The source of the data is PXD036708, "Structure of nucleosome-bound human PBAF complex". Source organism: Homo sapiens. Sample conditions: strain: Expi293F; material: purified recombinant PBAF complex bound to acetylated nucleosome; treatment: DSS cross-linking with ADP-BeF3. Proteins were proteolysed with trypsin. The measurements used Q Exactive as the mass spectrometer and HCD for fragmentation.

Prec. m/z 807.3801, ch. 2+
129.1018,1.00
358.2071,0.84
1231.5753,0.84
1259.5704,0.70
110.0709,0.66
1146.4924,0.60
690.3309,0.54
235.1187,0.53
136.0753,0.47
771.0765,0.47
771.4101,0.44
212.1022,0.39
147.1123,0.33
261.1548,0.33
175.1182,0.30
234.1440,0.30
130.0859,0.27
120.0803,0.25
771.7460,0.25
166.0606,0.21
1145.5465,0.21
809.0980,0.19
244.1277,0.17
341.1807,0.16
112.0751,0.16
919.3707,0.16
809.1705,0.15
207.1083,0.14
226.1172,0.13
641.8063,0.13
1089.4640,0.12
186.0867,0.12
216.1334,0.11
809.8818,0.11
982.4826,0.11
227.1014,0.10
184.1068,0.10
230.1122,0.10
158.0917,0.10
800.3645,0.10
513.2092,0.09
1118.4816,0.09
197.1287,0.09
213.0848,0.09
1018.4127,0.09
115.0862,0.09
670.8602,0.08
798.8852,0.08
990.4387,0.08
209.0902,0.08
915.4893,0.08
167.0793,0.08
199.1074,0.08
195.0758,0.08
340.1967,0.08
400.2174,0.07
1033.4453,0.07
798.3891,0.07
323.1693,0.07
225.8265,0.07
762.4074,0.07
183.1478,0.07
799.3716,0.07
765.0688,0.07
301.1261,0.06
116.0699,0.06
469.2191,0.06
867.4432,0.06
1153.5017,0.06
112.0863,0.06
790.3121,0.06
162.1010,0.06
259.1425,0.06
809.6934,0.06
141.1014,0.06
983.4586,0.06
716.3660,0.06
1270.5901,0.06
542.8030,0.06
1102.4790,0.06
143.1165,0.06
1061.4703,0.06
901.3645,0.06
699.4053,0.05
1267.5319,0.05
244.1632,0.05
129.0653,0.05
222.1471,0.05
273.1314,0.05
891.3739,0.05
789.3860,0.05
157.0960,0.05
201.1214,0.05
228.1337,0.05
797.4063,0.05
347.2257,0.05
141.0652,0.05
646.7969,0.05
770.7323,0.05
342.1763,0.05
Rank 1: YAPHYDSTFANISK - near certain
Chemical formula: C74H104N18O23; Intensity explained: 30%; Bond coverage: 9 of 13; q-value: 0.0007; From protein: Bromodomain-containing protein 7 (BRD7, Q9NPI1); Location: 410-423; Peptide ends: one end was not made by the enzyme; Stretches of unproven order: Y1-A2, S7-A10
Explained peaks:
129.1018  y1-H2O
110.0709  Imm-H
690.3309  y12^2+
136.0753  Imm-Y
147.1123  y1
234.1440  y2
130.0859  y1-NH3
120.0803  Imm-F
1145.5465  y10
641.8063  y11^2+
216.1334  y2-H2O
982.4826  y9
513.2092  internal PHYD
762.4074  y7-H2O
469.2191  b4
867.4432  y8
1153.5017  b10
1267.5319  b11
347.2257  y3